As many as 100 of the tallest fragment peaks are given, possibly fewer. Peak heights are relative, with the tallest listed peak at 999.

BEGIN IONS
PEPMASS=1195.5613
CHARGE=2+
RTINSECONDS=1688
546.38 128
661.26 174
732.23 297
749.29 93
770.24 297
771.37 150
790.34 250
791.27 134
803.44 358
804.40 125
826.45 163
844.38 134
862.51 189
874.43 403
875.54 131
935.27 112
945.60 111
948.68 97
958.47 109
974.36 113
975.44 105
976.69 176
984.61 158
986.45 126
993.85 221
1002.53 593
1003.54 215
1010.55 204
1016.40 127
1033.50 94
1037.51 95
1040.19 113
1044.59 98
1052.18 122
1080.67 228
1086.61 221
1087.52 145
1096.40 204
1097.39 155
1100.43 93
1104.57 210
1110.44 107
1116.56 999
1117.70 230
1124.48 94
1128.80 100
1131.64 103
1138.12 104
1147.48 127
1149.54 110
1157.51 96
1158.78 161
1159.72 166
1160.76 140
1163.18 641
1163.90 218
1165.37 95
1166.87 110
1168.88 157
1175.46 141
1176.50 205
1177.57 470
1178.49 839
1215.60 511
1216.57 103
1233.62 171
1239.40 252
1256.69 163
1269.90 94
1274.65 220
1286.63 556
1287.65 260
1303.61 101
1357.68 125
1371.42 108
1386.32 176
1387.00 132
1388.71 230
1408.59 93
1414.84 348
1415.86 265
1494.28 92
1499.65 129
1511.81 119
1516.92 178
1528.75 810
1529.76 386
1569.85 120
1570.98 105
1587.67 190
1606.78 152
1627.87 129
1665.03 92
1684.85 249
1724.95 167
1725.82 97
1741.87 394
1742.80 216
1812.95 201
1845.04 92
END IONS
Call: AASSSSSAGGVNGAAVNGAAAADEQAAK
Probability: 0.99
Modified residues: none
Chemical formula: C94H156N32O41
Calculated monoisotopic mass: 2389.1106 Da
Mass error: -1.1 ppm
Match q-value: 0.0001
Measured neutral mass: 2389.108 Da
Peaks accounted for: 1116.56 y12+, 1528.75 y17+, 1002.53 y11+, 1286.63 y14+, 1215.60 y13+, 874.43 y9+, 1741.87 y20+, 1529.76 y17+ M+1, 803.44 y8+, 1414.84 y16+, 732.23 y7+, 1415.86 y16+ M+1, 1287.65 y14+ M+1, 1684.85 y19+, 1388.71 b17+, 1117.70 y12+ M+1, 1274.65 b16+, 1742.80 y20+ M+1, 1003.54 y11+ M+1, 1104.57 b14+, 1812.95 y21+, 1587.67 b20+, 862.51 b11+, 661.26 y6+, 1256.69 b16-H2O+, 1175.46 b15+, 844.38 b11-H2O+, 875.54 y9+ M+1, 1627.87 y18+, 1499.65 b19-NH3+, 546.38 y5+, 1016.40 b13-NH3+, 804.40 y8+ M+1, 1357.68 y15+, 945.60 y10+, 958.47 b12-H2O+, 1216.57 y13+ M+1, 1157.51 b15-H2O+, 1037.51 y24++, 1033.50 b13+

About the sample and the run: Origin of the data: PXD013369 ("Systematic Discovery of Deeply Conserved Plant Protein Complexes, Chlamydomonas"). The biological source of the sample is Chlamydomonas reinhardtii. enzyme=trypsin. Fragmentation mode: CID. Fragments were measured at unit resolution, so match them within 0.5 m/z.